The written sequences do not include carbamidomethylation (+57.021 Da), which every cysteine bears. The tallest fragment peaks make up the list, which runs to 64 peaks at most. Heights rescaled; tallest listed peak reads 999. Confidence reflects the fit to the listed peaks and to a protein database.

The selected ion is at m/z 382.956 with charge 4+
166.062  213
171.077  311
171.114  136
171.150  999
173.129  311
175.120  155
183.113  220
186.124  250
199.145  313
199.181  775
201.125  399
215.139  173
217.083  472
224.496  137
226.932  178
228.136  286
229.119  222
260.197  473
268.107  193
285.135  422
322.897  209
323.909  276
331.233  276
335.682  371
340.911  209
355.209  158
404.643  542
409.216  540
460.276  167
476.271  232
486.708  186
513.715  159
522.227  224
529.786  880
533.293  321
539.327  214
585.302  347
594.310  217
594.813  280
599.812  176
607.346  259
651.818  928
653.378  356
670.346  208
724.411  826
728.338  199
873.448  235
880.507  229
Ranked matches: {"LIDEGKEHFEAIK": "near certain"}
Modified residues: none
Monoisotopic mass: 1527.7933 Da
Cleavages seen: 8 of 12
Measured neutral mass: 1527.795 Da
Fragment annotation:
ion	m/z
a(2)	199.181
y(2)	260.197
y(3)	331.233
y(4)	460.276
y(9)²⁺	529.786
y(10)-H2O²⁺	585.302
y(10)²⁺	594.310
y(10)²⁺+i	594.813
y(5)	607.346
y(11)²⁺	651.818
y(7)	873.448
Apparently also in the isolation window: VVAGVANALAHK, charge 3, m/z 383.90; its peaks: b(2) 199.145, y(3) 355.209, y(5) 539.327, y(6) 653.378, y(7) 724.411, y(9) 880.507

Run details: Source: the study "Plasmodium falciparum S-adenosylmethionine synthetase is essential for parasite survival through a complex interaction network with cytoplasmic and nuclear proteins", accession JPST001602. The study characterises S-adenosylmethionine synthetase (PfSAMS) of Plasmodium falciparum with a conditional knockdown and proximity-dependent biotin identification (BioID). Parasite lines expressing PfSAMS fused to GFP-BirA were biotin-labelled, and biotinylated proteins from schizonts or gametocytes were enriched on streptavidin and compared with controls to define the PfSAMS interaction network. Experimental condition: organism: Plasmodium falciparum; strain: NF54; extract: streptavidin pull-down of biotinylated proteins; method: nanoLC-MS/MS Orbitrap Exploris 480 DDA positive mode. Enzyme: trypsin. Method used for fragmentation: HCD.